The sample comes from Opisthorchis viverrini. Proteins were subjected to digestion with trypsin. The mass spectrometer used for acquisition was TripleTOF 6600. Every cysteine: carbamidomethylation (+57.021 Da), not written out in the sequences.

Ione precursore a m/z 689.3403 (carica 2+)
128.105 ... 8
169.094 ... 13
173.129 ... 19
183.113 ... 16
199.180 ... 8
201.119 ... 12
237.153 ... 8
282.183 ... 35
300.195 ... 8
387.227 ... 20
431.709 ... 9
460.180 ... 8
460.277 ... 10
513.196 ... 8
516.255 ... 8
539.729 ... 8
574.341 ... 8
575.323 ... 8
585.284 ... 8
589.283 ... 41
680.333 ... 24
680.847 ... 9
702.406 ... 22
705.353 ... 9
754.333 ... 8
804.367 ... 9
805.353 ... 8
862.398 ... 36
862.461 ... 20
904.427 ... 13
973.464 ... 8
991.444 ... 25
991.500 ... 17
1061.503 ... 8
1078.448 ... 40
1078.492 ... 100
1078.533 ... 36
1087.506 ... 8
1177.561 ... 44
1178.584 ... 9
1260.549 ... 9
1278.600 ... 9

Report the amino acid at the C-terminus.
The residue is arginine (R).

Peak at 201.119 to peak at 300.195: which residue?
The residue mass of valine (V) is 99.068, which matches the gap of 99.076.

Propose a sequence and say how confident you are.
* VTVSECQNTLAR	99%

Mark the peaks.
1078.492 y(9); 1177.561 y(10); 589.283 y(10)++; 862.398 y(7); 282.183 b(3)-H2O; 991.444 y(8); 680.333 parent-H2O++; 702.406 y(6); 387.227 b(4); 173.129 a(2); 183.113 b(2)-H2O; 201.119 b(2); 460.277 y(4); 1178.584 y(10) isotope; 680.847 parent-NH3++; 431.709 y(7)++; 804.367 b(7); 1278.600 y(11); 516.255 b(5); 1061.503 y(9)-NH3; 300.195 b(3); 574.341 y(5); 973.464 y(8)-H2O

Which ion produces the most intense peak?
m/z 1078.492 is labelled y(9), which refers to the last 9 residues (SECQNTLAR), charge 1+.

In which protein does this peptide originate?
Uncharacterized protein (T265_15000, A0A075A357), residues 1584 to 1595; the same sequence is also encoded elsewhere (other genes: 1).

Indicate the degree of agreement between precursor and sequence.
m/z calculated: 689.3432. Resulting error: -4.2 ppm.